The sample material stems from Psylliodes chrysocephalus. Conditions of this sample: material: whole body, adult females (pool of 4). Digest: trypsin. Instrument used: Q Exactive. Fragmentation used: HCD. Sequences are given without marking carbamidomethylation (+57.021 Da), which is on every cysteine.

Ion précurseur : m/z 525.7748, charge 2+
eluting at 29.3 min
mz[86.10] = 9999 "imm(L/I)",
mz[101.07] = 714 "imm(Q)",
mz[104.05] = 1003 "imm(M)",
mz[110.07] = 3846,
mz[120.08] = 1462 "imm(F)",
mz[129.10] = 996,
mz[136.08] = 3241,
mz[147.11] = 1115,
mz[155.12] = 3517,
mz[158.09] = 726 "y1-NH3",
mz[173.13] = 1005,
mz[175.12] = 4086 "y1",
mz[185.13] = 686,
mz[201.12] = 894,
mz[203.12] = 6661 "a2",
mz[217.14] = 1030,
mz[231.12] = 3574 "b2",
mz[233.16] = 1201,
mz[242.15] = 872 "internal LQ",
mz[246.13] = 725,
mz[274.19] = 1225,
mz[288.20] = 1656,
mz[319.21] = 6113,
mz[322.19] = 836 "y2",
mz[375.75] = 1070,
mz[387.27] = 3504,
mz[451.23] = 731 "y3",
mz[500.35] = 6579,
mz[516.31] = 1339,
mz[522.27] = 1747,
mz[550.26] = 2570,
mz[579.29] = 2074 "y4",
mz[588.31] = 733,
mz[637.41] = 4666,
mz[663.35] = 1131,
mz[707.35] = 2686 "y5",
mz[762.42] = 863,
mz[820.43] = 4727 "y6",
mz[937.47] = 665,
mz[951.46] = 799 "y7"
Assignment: VMLQQEFR
Confidence: confident
Alternative assignments: none close
Formula: C46H75N13O13S; Calculated mass: 1049.5328 Da; Precursor mass error: +2.1 ppm; Share of listed intensity explained: 44%; Cleavages seen: 7 of 7; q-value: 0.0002; Protein's organism: Psylliodes chrysocephalus; Residues whose order the peaks leave open: none